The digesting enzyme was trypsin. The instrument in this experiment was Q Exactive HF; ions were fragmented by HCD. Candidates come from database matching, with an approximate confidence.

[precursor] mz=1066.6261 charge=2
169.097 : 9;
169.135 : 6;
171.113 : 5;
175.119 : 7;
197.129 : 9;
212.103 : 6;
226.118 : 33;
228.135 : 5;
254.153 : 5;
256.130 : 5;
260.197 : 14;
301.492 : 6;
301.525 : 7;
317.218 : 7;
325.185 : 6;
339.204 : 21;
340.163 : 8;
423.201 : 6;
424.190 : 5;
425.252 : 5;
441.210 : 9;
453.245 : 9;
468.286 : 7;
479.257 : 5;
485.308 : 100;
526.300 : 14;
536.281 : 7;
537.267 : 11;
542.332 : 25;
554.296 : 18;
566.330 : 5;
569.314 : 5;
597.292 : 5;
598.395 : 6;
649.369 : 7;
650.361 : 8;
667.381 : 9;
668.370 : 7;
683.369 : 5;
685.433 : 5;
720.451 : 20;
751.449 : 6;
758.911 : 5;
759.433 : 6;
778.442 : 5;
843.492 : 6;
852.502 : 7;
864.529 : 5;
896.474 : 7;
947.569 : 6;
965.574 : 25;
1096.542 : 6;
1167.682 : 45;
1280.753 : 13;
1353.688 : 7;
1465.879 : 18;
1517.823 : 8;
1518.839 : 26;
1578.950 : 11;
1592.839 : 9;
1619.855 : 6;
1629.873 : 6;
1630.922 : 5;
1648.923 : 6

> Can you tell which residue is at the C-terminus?
K = lysine.

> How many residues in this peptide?
It has 20 residues.

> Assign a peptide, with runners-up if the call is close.
TPGANIIK[Carbamidomethyl]LPNISASIPQLK (prob. 0.90)

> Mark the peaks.
260.197 y2, 485.308 y4, 598.395 y5, 685.433 y6, 843.492 y8, 1167.682 y11, 1280.753 y12, 1465.879 y13, 1578.950 y14, 256.130 b3, 441.210 b5, 554.296 b6, 667.381 b7, 852.502 b8, 965.574 b9, 468.286 y4-NH3, 423.201 b5-H2O, 424.190 b5-NH3, 536.281 b6-H2O, 537.267 b6-NH3, 649.369 b7-H2O, 650.361 b7-NH3, 947.569 b9-H2O, 1517.823 b15-NH3, 759.433 b15-NH3^2, 1630.922 b16-NH3, 171.113 a2, 228.135 a3, 526.300 a6, 212.103 int(PN), 226.118 int(PQ), 325.185 int(LPN), 339.204 int(IPQ), 340.163 int(PGAN), 453.245 int(PGANI), 566.330 int(PGANII)

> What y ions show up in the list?
y2, y4, y5, y6, y8, y11, y12, y13 and y14.